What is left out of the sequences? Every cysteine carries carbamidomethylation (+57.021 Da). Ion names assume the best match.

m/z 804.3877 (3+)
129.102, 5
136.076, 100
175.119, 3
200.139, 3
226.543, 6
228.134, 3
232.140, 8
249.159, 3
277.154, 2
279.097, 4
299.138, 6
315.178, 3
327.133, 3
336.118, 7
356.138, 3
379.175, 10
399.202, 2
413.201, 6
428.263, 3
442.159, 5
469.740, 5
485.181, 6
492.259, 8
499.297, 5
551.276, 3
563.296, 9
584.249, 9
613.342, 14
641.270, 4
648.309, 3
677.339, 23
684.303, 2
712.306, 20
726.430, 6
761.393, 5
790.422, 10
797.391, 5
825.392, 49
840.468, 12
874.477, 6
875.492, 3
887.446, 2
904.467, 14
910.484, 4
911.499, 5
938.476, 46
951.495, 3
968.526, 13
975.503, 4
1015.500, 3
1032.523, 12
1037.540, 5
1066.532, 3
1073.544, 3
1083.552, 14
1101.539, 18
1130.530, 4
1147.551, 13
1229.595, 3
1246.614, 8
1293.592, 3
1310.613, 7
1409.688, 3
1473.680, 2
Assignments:
  175.119 y_1
  232.140 y_2
  379.175 y_3
  492.259 y_4
  563.296 y_5
  677.339 y_6
  790.422 y_7
  904.467 y_8
  975.503 y_9
  1032.523 y_10
  1147.551 y_11
  1310.613 y_12
  1473.680 y_13
  356.138 b_3
  485.181 b_4
  584.249 b_5
  641.270 b_6
  712.306 b_7
  825.392 b_8
  413.201 b_8(2+)
  938.476 b_9
  469.740 b_9(2+)
  1101.539 b_10
  551.276 b_10(2+)
  315.178 y_3-CH4SO
  428.263 y_4-CH4SO
  499.297 y_5-CH4SO
  613.342 y_6-CH4SO
  840.468 y_8-CH4SO
  887.446 y_8-NH3
  911.499 y_9-CH4SO
  968.526 y_10-CH4SO
  1015.500 y_10-NH3
  1083.552 y_11-CH4SO
  1130.530 y_11-NH3
  1246.614 y_12-CH4SO
  1293.592 y_12-NH3
  1409.688 y_13-CH4SO
  648.309 b_7-CH4SO
  761.393 b_8-CH4SO
  874.477 b_9-CH4SO
  1037.540 b_10-CH4SO
  797.391 a_8
  910.484 a_9
  1073.544 a_10
  200.139 int. NL-CO
  228.134 int. NL
  249.159 int. LY-CO
  277.154 int. LY
  279.097 int. YD
  299.138 int. YY-CO
  327.133 int. YY
  336.118 int. YDG
  442.159 int. YYD
  136.076 immonium Y
Best hit: M[+15.9949]AHEVGALLYYDGANLNAIM[+15.9949]GR 99%
Modifications: oxidation on M1 and oxidation on M20
Calculated monoisotopic mass: 2410.1410 Da
Mass error: +0.1 ppm
Matched intensity: 94%
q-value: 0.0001
Protein's organism: Fervidobacterium pennivorans
Observed mass: 2410.141 Da

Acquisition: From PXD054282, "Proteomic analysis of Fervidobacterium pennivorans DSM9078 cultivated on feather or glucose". Biological source: Fervidobacterium pennivorans DSM 9078. Experimental condition: strain: DSM 9078; genome: CP003260. Proteins were cut into peptides with trypsin. What were the spectra measured on? Orbitrap Exploris 480.